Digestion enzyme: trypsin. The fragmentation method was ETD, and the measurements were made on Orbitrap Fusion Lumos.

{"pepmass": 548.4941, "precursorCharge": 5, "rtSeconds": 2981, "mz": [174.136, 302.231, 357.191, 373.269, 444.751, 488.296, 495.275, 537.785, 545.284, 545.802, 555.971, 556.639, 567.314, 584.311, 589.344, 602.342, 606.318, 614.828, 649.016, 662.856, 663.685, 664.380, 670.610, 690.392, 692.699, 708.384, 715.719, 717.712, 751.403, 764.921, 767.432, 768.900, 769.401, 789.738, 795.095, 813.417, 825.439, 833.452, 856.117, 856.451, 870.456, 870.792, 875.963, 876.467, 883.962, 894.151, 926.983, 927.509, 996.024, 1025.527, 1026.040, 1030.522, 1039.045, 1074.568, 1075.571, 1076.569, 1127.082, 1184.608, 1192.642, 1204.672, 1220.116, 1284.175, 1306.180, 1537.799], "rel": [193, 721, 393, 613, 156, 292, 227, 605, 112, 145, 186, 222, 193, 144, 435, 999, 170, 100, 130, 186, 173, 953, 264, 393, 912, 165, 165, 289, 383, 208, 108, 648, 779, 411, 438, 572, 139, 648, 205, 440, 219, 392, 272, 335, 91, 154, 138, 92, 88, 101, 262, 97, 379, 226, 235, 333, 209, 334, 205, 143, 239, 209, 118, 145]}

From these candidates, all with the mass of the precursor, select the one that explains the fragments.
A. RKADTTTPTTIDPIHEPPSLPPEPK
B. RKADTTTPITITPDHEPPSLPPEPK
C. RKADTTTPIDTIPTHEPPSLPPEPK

A, which is RKADTTTPTTIDPIHEPPSLPPEPK. Matched c and z ions stand at 33 for A, 25 for B and 25 for C.

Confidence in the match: almost certain
Fragment assignments: c1 = 174.136; c2 = 302.231; z3 = 357.191; c3 = 373.269; c8++ = 444.751; c4 = 488.296; c9++ = 495.275; z10++ = 537.785; c10++ = 545.802; c15+++ = 555.971; y5 = 567.314; z16+++ = 584.311; c5 = 589.344; c11++ = 602.342; z11++ = 606.318; z12++ = 662.856; c18+++ = 663.685; z6 = 664.380; c6 = 690.392; c19+++ = 692.699; c13++ = 708.384; z20+++ = 717.712; c14++ = 764.921; y7 = 767.432; z14++ = 768.900; z14++ 13C = 769.401; z22+++ = 789.738; c22+++ = 795.095; z23+++ = 813.417; z15++ = 825.439; c15++ = 833.452; z24+++ = 856.117; z24+++ 13C = 856.451; c24+++ = 870.456; c24+++ 13C = 870.792; z16++ = 875.963; z16++ 13C = 876.467; z19++ = 1025.527; z10 = 1074.568; z10+H = 1075.571; z14+H = 1537.799